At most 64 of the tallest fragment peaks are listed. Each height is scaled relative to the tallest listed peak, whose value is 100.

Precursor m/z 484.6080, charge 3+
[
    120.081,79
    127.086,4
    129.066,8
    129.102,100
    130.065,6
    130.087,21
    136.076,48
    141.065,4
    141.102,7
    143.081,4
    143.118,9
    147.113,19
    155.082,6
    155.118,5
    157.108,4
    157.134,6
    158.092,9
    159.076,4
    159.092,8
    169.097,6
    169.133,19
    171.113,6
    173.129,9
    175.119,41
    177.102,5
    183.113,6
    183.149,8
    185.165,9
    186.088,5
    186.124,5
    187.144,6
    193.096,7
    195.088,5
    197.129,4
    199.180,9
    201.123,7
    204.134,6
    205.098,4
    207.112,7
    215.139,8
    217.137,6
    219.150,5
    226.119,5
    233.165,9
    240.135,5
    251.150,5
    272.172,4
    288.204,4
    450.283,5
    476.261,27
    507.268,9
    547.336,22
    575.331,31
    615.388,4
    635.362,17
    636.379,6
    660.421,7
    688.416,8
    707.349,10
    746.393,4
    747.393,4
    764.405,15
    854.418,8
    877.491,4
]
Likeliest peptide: RVYGVLEGQFRK
ID confidence: 99%
Could also be: none
Elemental formula: C66H106N20O17
Calculated mass: 1450.8045 Da
Precursor error: -1.6 ppm
Cleavages seen: 6 of 11
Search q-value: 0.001
Fragment assignments: y1 = 147.113, y3 = 450.283, y5 = 635.362, y6 = 764.405, y7 = 877.491, b4 = 476.261, b5 = 575.331, b6 = 688.416, y1-18 = 129.102, y1-17 = 130.087, y6-18 = 746.393, b2-17^2 = 120.081, a5 = 547.336, a6 = 660.421, immonium Y = 136.076

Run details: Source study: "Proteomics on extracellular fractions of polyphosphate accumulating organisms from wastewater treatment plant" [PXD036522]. Recorded for this sample: organism: polyphosphate accumulating organism enrichment (Ca. Accumulibacter, Dechloromonas); material: extracellular polymeric substances of enrichment biomass; treatment: 13C-acetate labelling; medium: mineral medium with acetate and yeast extract; setting: anaerobic-aerobic sequencing batch reactor, end of aerobic phase; extract: alkaline EPS extraction (0.1 M NaOH, 80 °C). The proteins were cleaved with trypsin. Data were collected with HCD fragmentation on Q Exactive.